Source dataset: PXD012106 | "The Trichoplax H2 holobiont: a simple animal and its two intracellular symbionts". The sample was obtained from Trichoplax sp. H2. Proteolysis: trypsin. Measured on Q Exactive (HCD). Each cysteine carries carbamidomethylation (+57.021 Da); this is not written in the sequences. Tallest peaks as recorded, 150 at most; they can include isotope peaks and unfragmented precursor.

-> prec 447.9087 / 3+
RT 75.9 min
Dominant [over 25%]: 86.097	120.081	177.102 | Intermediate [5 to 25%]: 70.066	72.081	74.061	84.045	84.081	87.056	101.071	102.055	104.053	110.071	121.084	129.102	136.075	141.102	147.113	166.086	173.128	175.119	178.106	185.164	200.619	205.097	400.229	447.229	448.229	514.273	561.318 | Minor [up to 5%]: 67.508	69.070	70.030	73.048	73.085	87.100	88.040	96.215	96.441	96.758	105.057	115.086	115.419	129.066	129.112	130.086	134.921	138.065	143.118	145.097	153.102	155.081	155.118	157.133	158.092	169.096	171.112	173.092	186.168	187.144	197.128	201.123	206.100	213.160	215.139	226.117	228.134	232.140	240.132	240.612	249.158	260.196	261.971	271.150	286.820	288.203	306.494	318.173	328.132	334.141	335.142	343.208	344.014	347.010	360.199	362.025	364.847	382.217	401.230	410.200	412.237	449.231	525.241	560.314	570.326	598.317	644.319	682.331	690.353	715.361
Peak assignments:
* 70.07 = P immonium
* 84.05 = E-H2O immonium
* 84.08 = K-NH3 immonium
* 86.10 = L/I immonium
* 87.06 = N immonium
* 87.10 = L/I immonium iso1
* 88.04 = D immonium
* 101.07 = Q immonium
* 102.06 = E immonium
* 129.11 = R immonium
* 158.09 = y1-NH3
* 166.09 = b3²⁺
* 175.12 = y1
* 200.62 = y3²⁺
* 201.12 = y3²⁺ iso1
* 382.22 = y3-H2O
* 400.23 = y3
* 401.23 = y3 iso1
* 514.27 = y4
* 644.32 = b6
* 715.36 = b7
Ranking: {"KSDELAAINPQR": "95%"}
Modifications: none
Monoisotopic mass: 1340.7048 Da
Precursor error: -0.4 ppm
Protein: glutathione transferase (TRIADDRAFT_37840, B3RZD9)
Position in protein: 44-55
Apparently also in the isolation window: GFEISQGR/2 at m/z 447.23, with b2 205.10, y2 232.14, b3 334.14, y3 360.20, y4 447.23, y5 560.31